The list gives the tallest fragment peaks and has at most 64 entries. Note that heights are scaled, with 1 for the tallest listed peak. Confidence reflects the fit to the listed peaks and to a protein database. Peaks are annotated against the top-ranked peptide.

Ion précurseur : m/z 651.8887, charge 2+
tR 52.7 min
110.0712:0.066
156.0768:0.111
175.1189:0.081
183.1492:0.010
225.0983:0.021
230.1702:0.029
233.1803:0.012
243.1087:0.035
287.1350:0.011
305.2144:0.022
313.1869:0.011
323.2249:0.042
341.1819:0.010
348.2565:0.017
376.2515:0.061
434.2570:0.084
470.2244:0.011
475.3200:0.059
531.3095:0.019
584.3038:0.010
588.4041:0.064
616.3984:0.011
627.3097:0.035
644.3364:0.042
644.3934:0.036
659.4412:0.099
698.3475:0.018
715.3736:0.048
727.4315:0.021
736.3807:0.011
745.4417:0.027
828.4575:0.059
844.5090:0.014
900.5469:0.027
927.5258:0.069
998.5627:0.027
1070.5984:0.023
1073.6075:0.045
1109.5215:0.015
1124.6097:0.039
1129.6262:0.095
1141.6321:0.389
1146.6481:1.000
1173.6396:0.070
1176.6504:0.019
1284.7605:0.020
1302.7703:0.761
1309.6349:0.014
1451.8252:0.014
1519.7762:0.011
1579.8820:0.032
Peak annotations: 175.1189 = y1, 644.3364 = y6, 715.3736 = y7, 828.4575 = y8, 927.5258 = y9, 376.2515 = b1, 475.3200 = b2, 588.4041 = b3, 659.4412 = b4, 900.5469 = b7, 287.1350 = y2-17, 627.3097 = y6-17, 698.3475 = y7-17, 348.2565 = a1, 1302.7703 = precursor, 305.2144 = tag ion
Interpretation: (tmtpro)-AVIAPSGVER (very high)
Modified residues: a TMTpro tag on the N-terminus
Elemental formula: C51[13C]7H100N14[15N]2O17
Bonds covered: 6 of 9
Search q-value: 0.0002
Observed mass: 1301.763 Da

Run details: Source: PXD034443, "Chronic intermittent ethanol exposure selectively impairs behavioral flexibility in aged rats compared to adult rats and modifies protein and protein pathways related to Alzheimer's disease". The origin of the sample is Rattus norvegicus. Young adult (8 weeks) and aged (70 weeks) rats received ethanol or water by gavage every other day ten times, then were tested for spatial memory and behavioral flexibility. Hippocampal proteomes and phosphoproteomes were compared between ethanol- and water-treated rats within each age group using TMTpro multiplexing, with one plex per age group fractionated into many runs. Sample conditions: material: hippocampus; time: young adult (8 weeks old at start); tmt mix: ethanol gavage and water gavage rats; fraction: 1. Protease for the digest: trypsin. Spectrometer: Q Exactive HF.